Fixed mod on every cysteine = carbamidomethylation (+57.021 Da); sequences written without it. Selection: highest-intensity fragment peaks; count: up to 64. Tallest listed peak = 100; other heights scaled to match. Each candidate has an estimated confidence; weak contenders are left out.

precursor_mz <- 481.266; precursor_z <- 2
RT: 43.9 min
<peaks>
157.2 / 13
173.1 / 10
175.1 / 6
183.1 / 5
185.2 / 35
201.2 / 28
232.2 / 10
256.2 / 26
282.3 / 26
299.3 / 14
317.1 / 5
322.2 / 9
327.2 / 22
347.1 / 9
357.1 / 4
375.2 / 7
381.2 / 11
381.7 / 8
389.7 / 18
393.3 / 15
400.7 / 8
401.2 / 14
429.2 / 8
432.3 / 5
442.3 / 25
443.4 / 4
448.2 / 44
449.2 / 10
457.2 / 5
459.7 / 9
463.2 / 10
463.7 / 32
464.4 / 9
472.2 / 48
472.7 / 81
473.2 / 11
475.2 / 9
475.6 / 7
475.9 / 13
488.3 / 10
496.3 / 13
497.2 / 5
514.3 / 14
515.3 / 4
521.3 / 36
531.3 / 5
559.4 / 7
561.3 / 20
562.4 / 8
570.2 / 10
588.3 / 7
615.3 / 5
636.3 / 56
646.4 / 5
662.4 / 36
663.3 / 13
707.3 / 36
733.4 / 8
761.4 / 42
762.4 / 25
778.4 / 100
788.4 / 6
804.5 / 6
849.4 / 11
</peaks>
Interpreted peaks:
y1 +R: 175.1
y2 +G: 232.2
y3 +D: 347.1
y4 +T: 448.2
y5 +L: 561.3
y6 +T: 662.4
y7 +V: 761.4
y7²⁺: 381.2
b2 +VT: 201.2
b4 +VT: 401.2
b5 +L: 514.3
b6 +T: 615.3
y1-H2O: 157.2
b2-H2O: 183.1
b3-H2O: 282.3
b5-H2O: 496.3
a2: 173.1
precursor-H2O²⁺: 472.2
y4+i: 449.2
b5-H2O+i: 497.2
b5+i: 515.3
y5+i: 562.4
y6+i: 663.3
y7+i: 762.4
Match: VTVTLTDGR
Estimated probability: 0.99
Modifications: none; Elemental formula: C40H72N12O15; From protein: PDZ domain-containing protein (AB1Y20_000665, A0AB34K788); Taxon: Prymnesium parvum; Precursor neutral mass: 960.517 Da; Residues the ladder does not order: V1-T2

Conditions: Taxonomy: Prymnesium parvum. Enzyme: trypsin. Note that the data were acquired on Orbitrap Fusion with CID fragmentation. The fragment scans are low resolution (about ±0.5 m/z).